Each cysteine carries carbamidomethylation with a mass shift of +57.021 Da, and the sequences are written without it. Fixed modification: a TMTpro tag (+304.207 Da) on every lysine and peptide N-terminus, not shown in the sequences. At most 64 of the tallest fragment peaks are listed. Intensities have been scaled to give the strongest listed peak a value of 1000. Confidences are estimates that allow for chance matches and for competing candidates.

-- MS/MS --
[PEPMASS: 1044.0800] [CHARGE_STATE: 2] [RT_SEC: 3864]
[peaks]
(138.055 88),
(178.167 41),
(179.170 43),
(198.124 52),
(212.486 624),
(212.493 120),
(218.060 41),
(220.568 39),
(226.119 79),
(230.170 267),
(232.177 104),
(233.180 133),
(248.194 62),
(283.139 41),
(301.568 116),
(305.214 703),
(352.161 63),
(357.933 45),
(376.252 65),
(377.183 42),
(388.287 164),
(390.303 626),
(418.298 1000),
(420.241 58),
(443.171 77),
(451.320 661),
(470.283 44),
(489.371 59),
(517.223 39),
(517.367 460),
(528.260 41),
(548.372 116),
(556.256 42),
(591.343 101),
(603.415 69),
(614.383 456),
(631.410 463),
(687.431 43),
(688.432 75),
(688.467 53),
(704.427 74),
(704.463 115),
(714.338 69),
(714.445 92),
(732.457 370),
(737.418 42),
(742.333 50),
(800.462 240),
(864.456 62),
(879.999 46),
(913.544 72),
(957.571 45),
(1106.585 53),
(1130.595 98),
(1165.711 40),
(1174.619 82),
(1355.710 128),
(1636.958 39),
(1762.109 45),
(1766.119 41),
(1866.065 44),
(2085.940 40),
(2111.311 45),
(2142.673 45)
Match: IVNTPQGCLWYK
Confidence in the match: 99%
Could also be: none in contention
Modified residues: only the fixed ones
Protein: Nardilysin (Nrdc, P47245)
Position in protein: 694-705
Stretches of unproven order: P5-Q6, G7-C8
Identified fragments: 198.124 -> internal PQ-CO, 218.060 -> internal GC, 226.119 -> internal PQ, 283.139 -> internal PQG, 305.214 -> cleaved tag, 390.303 -> a1, 418.298 -> b1, 443.171 -> internal PQGC, 451.320 -> y1, 489.371 -> a2, 517.223 -> internal GCLW, 517.367 -> b2, 556.256 -> internal PQGCL, 603.415 -> a3, 614.383 -> y2, 631.410 -> b3, 704.463 -> a4, 714.445 -> b4-H2O, 732.457 -> b4, 742.333 -> internal PQGCLW, 800.462 -> y3, 913.544 -> y4, 957.571 -> b6, 1130.595 -> y6, 1174.619 -> b8, 1355.710 -> y8

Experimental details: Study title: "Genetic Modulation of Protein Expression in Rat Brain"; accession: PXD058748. This sample is of Rattus norvegicus origin. Conditions of this sample: material: whole brain. The digesting enzyme was trypsin. Instrument: Orbitrap Fusion, HCD.